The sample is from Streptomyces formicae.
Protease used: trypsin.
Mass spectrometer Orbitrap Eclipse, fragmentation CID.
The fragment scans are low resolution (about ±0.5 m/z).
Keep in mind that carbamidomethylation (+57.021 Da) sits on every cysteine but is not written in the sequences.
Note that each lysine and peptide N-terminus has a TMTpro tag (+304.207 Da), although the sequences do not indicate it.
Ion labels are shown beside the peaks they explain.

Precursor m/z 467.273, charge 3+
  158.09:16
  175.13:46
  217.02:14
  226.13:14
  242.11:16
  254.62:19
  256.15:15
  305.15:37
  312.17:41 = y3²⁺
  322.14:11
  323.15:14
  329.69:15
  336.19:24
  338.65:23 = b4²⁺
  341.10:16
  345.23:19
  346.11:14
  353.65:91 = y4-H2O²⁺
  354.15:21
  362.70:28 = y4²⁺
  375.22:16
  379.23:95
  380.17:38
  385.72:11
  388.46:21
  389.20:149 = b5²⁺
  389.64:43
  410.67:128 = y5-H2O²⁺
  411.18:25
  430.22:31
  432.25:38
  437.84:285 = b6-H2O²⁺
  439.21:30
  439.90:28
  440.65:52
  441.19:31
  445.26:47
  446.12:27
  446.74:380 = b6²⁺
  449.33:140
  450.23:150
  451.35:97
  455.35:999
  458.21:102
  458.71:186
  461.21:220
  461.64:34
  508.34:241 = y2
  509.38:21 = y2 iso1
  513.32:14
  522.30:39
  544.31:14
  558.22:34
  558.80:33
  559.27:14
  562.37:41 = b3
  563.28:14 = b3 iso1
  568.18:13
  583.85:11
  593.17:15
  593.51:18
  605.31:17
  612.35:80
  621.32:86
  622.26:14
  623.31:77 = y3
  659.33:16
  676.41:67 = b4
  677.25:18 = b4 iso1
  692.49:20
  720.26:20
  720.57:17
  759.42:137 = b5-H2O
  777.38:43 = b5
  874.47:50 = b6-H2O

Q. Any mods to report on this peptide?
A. Negative.

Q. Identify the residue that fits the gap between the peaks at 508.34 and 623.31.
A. A difference of 114.97 is observed; it matches aspartate (D), residue mass 115.03.

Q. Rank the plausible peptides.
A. VGTNTDGK 0.99

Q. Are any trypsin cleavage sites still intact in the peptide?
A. No.

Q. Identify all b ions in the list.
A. b3, b4, b5 and b6.

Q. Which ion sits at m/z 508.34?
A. m/z 508.34 is y2: the last 2 residues (GK), charge 1+.

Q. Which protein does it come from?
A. peptidylprolyl isomerase (KY5_1441c, A0A291Q428), residues 206 to 213.